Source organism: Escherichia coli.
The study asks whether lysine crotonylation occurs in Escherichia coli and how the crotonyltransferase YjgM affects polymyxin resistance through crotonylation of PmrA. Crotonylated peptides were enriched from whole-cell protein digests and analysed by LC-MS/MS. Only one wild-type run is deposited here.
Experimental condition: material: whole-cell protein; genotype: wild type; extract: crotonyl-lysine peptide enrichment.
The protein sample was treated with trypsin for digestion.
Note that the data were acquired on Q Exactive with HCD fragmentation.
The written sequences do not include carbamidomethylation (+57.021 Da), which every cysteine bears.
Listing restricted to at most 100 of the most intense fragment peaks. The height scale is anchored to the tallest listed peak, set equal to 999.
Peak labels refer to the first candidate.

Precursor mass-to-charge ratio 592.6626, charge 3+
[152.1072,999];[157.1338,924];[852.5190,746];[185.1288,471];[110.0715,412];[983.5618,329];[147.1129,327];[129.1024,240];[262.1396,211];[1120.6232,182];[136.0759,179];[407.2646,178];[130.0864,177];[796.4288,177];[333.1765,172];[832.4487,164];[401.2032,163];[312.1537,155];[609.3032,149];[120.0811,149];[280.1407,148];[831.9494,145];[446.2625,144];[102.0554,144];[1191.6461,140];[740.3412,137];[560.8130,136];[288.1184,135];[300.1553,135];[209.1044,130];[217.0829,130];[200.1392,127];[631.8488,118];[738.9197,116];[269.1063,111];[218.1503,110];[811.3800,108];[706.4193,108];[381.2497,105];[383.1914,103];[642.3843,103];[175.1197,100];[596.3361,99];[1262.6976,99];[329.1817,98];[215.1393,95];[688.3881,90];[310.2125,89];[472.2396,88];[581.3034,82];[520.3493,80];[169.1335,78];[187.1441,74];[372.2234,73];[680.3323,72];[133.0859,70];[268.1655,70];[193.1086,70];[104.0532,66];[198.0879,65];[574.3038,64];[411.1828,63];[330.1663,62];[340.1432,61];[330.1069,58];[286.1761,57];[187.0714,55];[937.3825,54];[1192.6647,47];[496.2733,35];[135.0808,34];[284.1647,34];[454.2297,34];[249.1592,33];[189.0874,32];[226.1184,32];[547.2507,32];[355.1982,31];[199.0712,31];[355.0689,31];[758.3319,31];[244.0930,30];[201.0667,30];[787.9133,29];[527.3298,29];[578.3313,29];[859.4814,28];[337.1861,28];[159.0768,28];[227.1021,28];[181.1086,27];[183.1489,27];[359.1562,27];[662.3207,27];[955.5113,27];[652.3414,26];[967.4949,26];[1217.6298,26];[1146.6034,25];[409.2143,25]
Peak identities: 147.1129 -> y1, 262.1396 -> y2, 333.1765 -> y3, 446.2625 -> y4, 642.3843 -> y5, 852.5190 -> y7, 983.5618 -> y8, 1120.6232 -> y9, 560.8130 -> y9++, 1191.6461 -> y10, 596.3361 -> y10++, 1262.6976 -> y11, 631.8488 -> y11++, 688.3881 -> y12++, 738.9197 -> y13++, 796.4288 -> y14++, 831.9494 -> y15++, 185.1288 -> b2, 300.1553 -> b3, 401.2032 -> b4, 129.1024 -> y1-H2O, 130.0864 -> y1-NH3, 787.9133 -> y14-NH3++, 383.1914 -> b4-H2O, 496.2733 -> b5-H2O, 157.1338 -> a2, 159.0768 -> internal AD-CO, 181.1086 -> internal AH-CO, 187.0714 -> internal AD, 187.1441 -> internal TI-CO, 189.0874 -> internal DT-CO, 199.0712 -> internal DT-H2O, 209.1044 -> internal AH, 215.1393 -> internal TI, 217.0829 -> internal DT, 268.1655 -> internal TIA-H2O, 269.1063 -> internal HM, 280.1407 -> internal AAH, 286.1761 -> internal TIA, 288.1184 -> internal ADT, 310.2125 -> internal LK[Crotonyl], 312.1537 -> internal DTI-H2O, 330.1663 -> internal DTI, 340.1432 -> internal AHM, 381.2497 -> internal K[Crotonyl]LA, 407.2646 -> internal PLK[Crotonyl], 411.1828 -> internal AAHM, 520.3493 -> internal PLK[Crotonyl]L, 104.0532 -> Imm-M, 110.0715 -> Imm-H, 832.4487 -> y15++ 13C
Sequence: LADTIAAHMPLK[Crotonyl]LADK
Conf.: 99%
Modified residues: crotonylation on K12
Monoisotopic mass: 1774.9651 Da
Precursor mass error: +0.5 ppm
Backbone bonds with an ion: 14 of 15
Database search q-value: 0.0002
Taxon: Escherichia coli
Residues the ladder does not order: P10-L11